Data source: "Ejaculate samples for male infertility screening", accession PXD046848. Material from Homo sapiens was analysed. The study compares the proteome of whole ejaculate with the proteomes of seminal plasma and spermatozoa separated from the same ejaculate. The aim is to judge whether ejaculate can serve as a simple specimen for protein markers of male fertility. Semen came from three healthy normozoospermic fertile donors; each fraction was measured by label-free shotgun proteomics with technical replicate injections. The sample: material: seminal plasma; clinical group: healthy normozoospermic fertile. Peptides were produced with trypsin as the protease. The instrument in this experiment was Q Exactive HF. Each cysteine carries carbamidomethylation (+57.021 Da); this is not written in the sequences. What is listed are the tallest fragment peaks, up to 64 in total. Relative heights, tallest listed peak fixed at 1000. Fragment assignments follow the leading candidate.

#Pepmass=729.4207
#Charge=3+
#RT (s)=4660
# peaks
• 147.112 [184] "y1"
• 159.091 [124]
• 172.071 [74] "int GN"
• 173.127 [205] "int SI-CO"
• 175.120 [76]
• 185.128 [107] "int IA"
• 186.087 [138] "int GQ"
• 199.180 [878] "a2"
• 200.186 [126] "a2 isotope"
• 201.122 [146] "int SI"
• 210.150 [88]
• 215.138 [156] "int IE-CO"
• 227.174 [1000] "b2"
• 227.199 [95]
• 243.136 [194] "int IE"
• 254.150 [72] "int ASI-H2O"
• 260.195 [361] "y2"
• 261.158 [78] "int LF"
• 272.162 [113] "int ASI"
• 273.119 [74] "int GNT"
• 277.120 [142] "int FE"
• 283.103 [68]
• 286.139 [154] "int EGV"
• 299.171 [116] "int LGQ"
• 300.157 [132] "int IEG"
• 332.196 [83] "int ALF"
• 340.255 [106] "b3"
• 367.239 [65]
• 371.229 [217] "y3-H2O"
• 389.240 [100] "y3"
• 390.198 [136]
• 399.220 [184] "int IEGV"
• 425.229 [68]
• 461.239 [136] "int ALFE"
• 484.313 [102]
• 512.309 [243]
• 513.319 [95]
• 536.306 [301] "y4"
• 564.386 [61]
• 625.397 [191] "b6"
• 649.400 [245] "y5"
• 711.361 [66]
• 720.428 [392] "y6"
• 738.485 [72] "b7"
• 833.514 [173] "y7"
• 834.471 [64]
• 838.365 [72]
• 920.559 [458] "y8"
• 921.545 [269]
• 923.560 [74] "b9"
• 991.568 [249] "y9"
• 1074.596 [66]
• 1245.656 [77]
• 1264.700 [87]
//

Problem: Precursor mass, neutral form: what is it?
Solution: It comes to 2185.240 Da, via (m/z − 1.00728) × 3.

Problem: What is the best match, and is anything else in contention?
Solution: ILIEGVLGQGNTASIALFEIK
Estimated confidence: confident, 99%
Other candidates: -